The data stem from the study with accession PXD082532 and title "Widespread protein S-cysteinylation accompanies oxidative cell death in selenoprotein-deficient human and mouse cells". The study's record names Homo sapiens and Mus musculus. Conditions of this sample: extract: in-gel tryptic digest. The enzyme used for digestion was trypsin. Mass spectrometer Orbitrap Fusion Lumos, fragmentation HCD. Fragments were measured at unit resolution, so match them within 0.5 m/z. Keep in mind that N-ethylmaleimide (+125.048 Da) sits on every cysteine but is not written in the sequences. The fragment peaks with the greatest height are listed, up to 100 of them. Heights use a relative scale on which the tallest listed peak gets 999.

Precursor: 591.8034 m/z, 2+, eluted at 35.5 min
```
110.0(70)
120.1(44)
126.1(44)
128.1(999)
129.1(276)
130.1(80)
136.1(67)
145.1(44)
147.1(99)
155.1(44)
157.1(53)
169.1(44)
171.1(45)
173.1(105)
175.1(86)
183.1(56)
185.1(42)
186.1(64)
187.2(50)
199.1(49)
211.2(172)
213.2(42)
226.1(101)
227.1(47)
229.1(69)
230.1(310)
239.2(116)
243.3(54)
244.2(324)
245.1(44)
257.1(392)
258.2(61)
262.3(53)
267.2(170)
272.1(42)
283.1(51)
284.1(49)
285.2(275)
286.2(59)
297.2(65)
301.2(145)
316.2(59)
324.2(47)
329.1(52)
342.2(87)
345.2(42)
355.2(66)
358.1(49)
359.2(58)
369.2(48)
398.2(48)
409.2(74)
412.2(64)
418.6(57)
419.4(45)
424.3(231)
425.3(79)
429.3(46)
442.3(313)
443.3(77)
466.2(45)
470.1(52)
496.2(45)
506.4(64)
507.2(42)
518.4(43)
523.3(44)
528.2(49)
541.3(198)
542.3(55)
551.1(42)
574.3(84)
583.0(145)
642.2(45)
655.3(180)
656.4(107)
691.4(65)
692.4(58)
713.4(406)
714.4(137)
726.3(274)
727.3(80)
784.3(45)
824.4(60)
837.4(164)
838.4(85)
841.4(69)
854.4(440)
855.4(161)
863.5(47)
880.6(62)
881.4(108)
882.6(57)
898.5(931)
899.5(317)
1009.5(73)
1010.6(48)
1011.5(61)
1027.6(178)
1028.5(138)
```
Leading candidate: [+42.0106]-LEGQGDVPTPK [75%]
Peak identities: 147.1 = y1 | 244.2 = y2 | 345.2 = y3 | 442.3 = y4 | 541.3 = y5 | 656.4 = y6 | 713.4 = y7 | 841.4 = y8 | 898.5 = y9 | 1027.6 = y10 | 285.2 = b2 | 342.2 = b3 | 642.2 = b6 | 838.4 = b8 | 226.1 = y2-H2O | 424.3 = y4-H2O | 824.4 = y8-NH3 | 880.6 = y9-H2O | 881.4 = y9-NH3 | 1009.5 = y10-H2O | 267.2 = b2-H2O | 324.2 = b3-H2O | 128.1 = a1 | 257.1 = a2 | 583.0 = precursor-H2O++ | 443.3 = y4 M+1 | 542.3 = y5 M+1 | 714.4 = y7 M+1 | 882.6 = y9-NH3 M+1 | 899.5 = y9 M+1 | 1028.5 = y10 M+1